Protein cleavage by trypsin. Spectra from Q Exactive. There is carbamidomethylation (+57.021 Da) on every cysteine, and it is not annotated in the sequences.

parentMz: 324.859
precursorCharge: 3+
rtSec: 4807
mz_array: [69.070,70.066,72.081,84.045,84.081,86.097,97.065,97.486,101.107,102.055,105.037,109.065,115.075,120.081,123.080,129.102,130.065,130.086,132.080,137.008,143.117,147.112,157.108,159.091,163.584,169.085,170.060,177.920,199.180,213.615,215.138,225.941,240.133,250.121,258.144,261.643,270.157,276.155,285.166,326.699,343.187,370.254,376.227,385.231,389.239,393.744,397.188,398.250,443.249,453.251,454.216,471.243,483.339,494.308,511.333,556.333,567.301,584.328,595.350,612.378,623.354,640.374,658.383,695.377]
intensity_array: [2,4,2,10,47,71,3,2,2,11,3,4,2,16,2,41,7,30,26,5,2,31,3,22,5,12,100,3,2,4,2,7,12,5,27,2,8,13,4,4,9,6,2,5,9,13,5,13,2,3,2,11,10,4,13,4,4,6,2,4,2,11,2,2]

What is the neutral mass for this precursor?
Take the m/z, subtract 1.00728, multiply what remains by 3, and you get 971.555 Da.

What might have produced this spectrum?
WRQLIEK (confidence 0.99)

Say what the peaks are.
{"147.11": "y1", "276.16": "y2", "389.24": "y3", "393.74": "y6(2+)", "343.19": "b2", "471.24": "b3", "584.33": "b4", "129.10": "y1-H2O", "130.09": "y1-NH3", "258.14": "y2-H2O", "385.23": "y6-NH3(2+)", "163.58": "b2-NH3(2+)", "454.22": "b3-NH3", "567.30": "b4-NH3", "443.25": "a3", "556.33": "a4", "398.25": "int(RQL)", "511.33": "int(RQLI)", "84.05": "immonium E-H2O", "84.08": "immonium K-NH3", "86.10": "immonium L/I", "101.11": "immonium K", "102.06": "immonium E", "159.09": "immonium W"}

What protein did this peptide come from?
Protein kinase C and casein kinase substrate in neurons protein 1 (Pacsin1, Q9Z0W5, Rattus norvegicus), residues 64 to 70; the same sequence is also encoded elsewhere (other genes: 3).